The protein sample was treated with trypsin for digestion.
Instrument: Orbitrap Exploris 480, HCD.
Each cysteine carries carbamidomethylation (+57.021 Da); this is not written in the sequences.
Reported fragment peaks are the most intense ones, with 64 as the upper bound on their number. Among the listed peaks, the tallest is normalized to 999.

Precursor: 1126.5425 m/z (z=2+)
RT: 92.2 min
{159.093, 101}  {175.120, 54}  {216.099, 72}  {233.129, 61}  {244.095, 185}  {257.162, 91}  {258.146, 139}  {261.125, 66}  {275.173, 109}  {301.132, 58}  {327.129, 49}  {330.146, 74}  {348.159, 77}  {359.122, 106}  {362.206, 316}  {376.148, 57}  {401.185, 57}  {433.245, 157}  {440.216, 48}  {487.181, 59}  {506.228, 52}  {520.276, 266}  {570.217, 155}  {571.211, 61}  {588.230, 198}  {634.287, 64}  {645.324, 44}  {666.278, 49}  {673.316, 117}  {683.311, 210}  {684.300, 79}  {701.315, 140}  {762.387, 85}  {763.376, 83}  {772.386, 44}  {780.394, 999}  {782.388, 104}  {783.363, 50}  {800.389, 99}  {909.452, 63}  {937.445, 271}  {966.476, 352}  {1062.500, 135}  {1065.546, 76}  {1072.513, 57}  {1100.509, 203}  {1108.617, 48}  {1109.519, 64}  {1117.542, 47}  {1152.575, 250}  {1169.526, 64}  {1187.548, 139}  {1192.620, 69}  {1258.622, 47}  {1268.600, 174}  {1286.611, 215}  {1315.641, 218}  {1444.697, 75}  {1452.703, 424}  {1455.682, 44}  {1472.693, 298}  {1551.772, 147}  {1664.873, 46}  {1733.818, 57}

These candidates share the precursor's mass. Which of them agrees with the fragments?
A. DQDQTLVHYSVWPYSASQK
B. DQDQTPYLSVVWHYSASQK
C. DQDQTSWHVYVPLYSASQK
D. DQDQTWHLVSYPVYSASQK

The peptide is DQDQTLVHYSVWPYSASQK (A).

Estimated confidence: near certain, 99%
Matched peaks: 159.093 -> imm W, 216.099 -> a2, 233.129 -> int PY-CO, 244.095 -> b2, 257.162 -> y2-H2O, 258.146 -> y2-NH3, 261.125 -> int PY, 275.173 -> y2, 301.132 -> int HY, 330.146 -> int PYS-H2O, 348.159 -> int PYS, 359.122 -> b3, 362.206 -> y3, 433.245 -> y4, 487.181 -> b4, 506.228 -> int PYSAS, 520.276 -> y5, 570.217 -> b5-H2O, 588.230 -> b5, 634.287 -> int PYSASQ, 673.316 -> a6, 683.311 -> b6-H2O, 701.315 -> b6, 762.387 -> y7-H2O, 772.386 -> a7, 780.394 -> y7, 783.363 -> b7-NH3, 800.389 -> b7, 909.452 -> a8, 937.445 -> b8, 966.476 -> y8, 1065.546 -> y9, 1072.513 -> a9, 1100.509 -> b9, 1117.542 -> precursor-H2O(2+), 1152.575 -> y10, 1169.526 -> b10-H2O, 1187.548 -> b10, 1258.622 -> a11, 1268.600 -> b11-H2O, 1286.611 -> b11, 1315.641 -> y11, 1444.697 -> a12, 1452.703 -> y12, 1472.693 -> b12, 1551.772 -> y13